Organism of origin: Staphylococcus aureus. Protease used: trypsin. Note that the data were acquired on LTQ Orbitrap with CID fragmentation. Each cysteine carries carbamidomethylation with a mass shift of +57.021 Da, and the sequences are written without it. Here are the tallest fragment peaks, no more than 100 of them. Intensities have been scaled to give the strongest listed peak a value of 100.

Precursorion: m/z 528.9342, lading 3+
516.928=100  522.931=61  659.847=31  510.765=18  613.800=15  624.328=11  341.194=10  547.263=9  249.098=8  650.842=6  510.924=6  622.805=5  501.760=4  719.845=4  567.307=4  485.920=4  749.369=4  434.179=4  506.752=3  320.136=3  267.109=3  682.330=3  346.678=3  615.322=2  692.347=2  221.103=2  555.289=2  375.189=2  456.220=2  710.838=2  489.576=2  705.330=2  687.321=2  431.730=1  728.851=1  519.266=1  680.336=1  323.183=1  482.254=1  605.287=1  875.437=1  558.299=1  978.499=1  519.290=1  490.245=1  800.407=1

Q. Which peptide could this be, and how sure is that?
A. EHANIGTIGHVDHGK
Confidence in the match: high
Next best: nothing close

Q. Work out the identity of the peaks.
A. 522.931 precursor-H2O³⁺ | 659.847 y13²⁺ | 510.765 y10²⁺ | 613.800 b12-H2O²⁺ | 624.328 y12²⁺ | 341.194 y3 | 547.263 b5-H2O | 249.098 b2-H2O | 650.842 y13-H2O²⁺ | 622.805 b12²⁺ | 501.760 y10-H2O²⁺ | 719.845 b14²⁺ | 567.307 y11²⁺ | 485.920 y14³⁺ | 749.369 y7 | 434.179 b4-H2O | 506.752 b10-H2O²⁺ | 320.136 b3-H2O | 267.109 b2 | 682.330 b13-H2O²⁺ | 346.678 y6²⁺ | 615.322 y12-H2O²⁺ | 692.347 y6 | 555.289 y5 | 375.189 y7²⁺ | 456.220 y4 | 710.838 b14-H2O²⁺ | 705.330 b7-H2O | 431.730 y8²⁺ | 323.183 y3-H2O | 482.254 y9²⁺ | 875.437 b9-H2O | 558.299 y11-H2O²⁺